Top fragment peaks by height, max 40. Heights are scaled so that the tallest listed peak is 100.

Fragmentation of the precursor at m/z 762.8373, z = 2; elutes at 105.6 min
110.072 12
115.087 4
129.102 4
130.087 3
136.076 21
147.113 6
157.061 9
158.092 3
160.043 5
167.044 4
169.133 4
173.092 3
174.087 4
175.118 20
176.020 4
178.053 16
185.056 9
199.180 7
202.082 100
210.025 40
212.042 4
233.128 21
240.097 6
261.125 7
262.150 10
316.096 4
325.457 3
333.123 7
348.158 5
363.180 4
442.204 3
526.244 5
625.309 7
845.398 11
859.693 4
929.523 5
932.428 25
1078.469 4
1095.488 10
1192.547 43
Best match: SNMPYSGYVYGMR, probability 99%
Modified residues: none
Chemical formula: C67H97N17O20S2
Mass error: +4.1 ppm
Share of listed intensity explained: 67%
Bond coverage: 9 of 12
Observed mass: 1523.660 Da
Order not shown by the fragments: S1-N2, G7-Y8, G11-M12
What each peak is: 175.118 is y1 +R, 363.180 is y3 +GM, 526.244 is y4 +Y, 625.309 is y5 +V, 845.398 is y7 +GY, 932.428 is y8 +S, 1095.488 is y9 +Y, 1192.547 is y10 +P, 202.082 is b2 +SN, 333.123 is b3 +M, 158.092 is y1-NH3, 1078.469 is y9-NH3, 185.056 is b2-NH3, 316.096 is b3-NH3, 174.087 is a2, 233.128 is internal PY-CO, 261.125 is internal PY, 348.158 is internal PYS, 136.076 is imm Y

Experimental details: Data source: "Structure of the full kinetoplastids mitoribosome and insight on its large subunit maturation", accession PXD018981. Species in the dataset: Leishmania tarentolae and Trypanosoma cruzi cruzi. For digestion, trypsin was used. How were the spectra acquired? On Q Exactive, using HCD.